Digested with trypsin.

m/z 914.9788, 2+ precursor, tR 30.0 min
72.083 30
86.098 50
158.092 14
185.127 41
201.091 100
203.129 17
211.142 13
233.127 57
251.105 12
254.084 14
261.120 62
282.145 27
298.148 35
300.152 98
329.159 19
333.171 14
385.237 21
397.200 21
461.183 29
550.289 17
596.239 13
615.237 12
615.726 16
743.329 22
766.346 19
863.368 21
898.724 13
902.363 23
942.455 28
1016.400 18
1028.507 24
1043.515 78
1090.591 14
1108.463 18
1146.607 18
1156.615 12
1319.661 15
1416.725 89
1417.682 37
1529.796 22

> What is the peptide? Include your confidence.
1) AEVLPYLTSYQELFR, probability 0.99

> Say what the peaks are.
m/z 72.083: immonium V
m/z 86.098: immonium L/I
m/z 158.092: y1-NH3
m/z 201.091: b2
m/z 211.142: int(LP)
m/z 233.127: int(PY-CO)
m/z 251.105: int(SY)
m/z 261.120: int(PY)
m/z 282.145: b3-H2O
m/z 300.152: b3
m/z 942.455: y7
m/z 1043.515: y8
m/z 1156.615: y9
m/z 1319.661: y10
m/z 1416.725: y11
m/z 1529.796: y12

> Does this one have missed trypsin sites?
None present.

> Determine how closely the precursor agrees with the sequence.
The m/z should be 914.9776 in theory, so the error is +1.3 ppm.

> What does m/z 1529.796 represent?
m/z: 1529.796 | Ion: y12 | Description: the last 12 residues (LPYLTSYQELFR), charge 1+